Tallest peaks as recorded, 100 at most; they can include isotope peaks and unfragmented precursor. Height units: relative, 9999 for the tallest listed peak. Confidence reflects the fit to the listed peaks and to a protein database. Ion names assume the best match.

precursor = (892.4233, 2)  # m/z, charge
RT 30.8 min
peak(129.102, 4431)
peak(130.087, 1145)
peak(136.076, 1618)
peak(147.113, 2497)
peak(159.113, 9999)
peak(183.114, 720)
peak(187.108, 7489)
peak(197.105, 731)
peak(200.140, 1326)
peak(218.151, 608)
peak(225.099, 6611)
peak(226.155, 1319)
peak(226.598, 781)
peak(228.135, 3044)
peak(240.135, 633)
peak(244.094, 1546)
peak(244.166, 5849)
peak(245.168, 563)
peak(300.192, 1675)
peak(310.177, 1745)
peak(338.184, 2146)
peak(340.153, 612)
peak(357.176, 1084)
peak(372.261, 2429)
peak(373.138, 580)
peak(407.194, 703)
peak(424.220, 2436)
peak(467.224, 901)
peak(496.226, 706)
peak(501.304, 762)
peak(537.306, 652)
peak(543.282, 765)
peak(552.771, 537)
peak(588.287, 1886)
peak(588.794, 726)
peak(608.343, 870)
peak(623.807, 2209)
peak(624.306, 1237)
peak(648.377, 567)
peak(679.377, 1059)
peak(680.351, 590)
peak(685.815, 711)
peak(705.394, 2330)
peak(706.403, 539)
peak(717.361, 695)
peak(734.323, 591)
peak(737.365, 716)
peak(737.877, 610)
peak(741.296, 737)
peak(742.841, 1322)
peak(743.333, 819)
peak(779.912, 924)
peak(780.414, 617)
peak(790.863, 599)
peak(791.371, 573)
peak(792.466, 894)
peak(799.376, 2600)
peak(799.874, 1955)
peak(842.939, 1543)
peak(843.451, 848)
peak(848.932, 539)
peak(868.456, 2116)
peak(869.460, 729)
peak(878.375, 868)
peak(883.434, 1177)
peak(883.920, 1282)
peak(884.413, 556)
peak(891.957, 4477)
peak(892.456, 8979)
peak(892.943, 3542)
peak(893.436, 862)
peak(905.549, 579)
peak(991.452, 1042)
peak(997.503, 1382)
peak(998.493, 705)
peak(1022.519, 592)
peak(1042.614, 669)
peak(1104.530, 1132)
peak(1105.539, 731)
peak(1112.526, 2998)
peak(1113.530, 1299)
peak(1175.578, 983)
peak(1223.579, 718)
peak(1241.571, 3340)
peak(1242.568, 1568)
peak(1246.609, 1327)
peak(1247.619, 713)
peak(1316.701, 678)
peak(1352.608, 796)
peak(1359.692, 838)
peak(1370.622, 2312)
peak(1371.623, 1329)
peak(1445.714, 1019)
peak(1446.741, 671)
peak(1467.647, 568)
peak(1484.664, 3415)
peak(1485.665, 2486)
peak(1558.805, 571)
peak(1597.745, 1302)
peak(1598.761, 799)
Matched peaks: 129.102 y1-H2O | 130.087 y1-NH3 | 136.076 imm Y | 147.113 y1 | 159.113 a2 | 187.108 b2 | 200.140 internal-LN-CO | 226.155 y2-H2O | 228.135 internal-LN | 244.094 internal-NE | 244.166 y2 | 245.168 y2 isotope | 300.192 b3 | 357.176 internal-LNE | 372.261 y3 | 373.138 internal-NEE | 501.304 y4 | 543.282 b5 | 648.377 y5 | 685.815 y11++ | 705.394 y6 | 706.403 y6 isotope | 734.323 y12-NH3++ | 742.841 y12++ | 790.863 y13-NH3++ | 791.371 y13-NH3++ isotope | 799.376 y13++ | 799.874 y13++ isotope | 868.456 y7 | 869.460 y7 isotope | 883.920 precursor-NH3++ | 997.503 y8 | 1112.526 y9 | 1113.530 y9 isotope | 1223.579 y10-H2O | 1241.571 y10 | 1242.568 y10 isotope | 1352.608 y11-H2O | 1370.622 y11 | 1371.623 y11 isotope | 1467.647 y12-NH3 | 1484.664 y12 | 1485.665 y12 isotope | 1597.745 y13 | 1598.761 y13 isotope
ID: SVLNEEDEYGFEKPK (prob. 0.99)
Calculated mass: 1782.8312 Da
Bonds covered: 13 of 14
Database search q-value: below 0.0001
Residues the ladder does not order: S1-V2
Looks chimeric with: SHLENC(cam)HLLAAINYK (2+, m/z 891.96): 225.099 b2 | 310.177 y2 | 338.184 b3 | 424.220 y3 | 467.224 b4 | 537.306 y4 | 608.343 y5 | 679.377 y6 | 741.296 b6 | 792.466 y7 | 905.549 y8 | 1042.614 y9 | 1104.530 b9 | 1246.609 b11 | 1359.692 b12 | 1558.805 y13

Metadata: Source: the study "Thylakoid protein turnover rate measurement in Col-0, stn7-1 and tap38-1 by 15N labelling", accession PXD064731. This sample is of Arabidopsis thaliana origin. Thylakoid proteins reduced (TCEP), alkylated (iodoacetamide), trypsin in-solution digest, C18 desalting; nano-LC (Ultimate 3000, PepMap C18) on Orbitrap Exploris 240 with a long acetonitrile gradient; 15N metabolic labelling for turnover. Proteolytic enzyme: trypsin. Fragment spectra were generated by HCD and measured on Orbitrap Exploris 240.